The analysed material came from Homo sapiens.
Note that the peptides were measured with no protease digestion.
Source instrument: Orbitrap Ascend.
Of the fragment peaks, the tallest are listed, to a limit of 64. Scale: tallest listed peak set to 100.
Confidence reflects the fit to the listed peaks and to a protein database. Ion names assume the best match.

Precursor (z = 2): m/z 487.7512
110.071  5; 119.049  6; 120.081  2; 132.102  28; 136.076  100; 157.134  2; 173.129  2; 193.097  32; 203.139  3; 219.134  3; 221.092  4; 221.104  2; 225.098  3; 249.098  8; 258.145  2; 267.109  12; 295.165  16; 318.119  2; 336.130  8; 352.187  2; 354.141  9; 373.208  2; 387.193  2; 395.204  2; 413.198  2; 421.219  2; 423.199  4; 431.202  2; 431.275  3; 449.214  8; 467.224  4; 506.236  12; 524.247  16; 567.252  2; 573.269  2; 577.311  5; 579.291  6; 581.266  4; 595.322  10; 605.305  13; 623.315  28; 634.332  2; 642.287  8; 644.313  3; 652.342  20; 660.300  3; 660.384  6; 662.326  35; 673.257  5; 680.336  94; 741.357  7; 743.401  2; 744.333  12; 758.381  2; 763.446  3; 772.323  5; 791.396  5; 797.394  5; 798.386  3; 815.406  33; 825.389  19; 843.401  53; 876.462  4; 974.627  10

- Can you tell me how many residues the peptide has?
  The peptide is 9 residues long.

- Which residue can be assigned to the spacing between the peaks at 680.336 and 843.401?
  Difference 163.065, in line with tyrosine (Y) (residue mass 163.063).

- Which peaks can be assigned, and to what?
  y(1) +L at 132.10, y(2) +Y at 295.17, y(3) +G at 352.19, b(2) +EH at 267.11, b(3) +S at 354.14, b(4) +L at 467.22, b(5) +G at 524.25, b(6) +V at 623.32, b(7) +G at 680.34, b(8) +Y at 843.40, b(2)-H2O at 249.10, b(3)-H2O at 336.13, b(4)-H2O at 449.21, b(5)-H2O at 506.24, b(6)-H2O at 605.31, b(7)-H2O at 662.33, b(8)-H2O at 825.39, b(8)-H2O++ at 413.20, a(6) at 595.32, a(7) at 652.34, a(8) at 815.41, internal GY-CO at 193.10, internal GY at 221.09, internal HS at 225.10, internal SLG at 258.15, internal HSLG at 395.20, immonium H at 110.07, immonium Y at 136.08

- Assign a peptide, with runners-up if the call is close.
  1) EHSLGVGYL (prob. 0.99)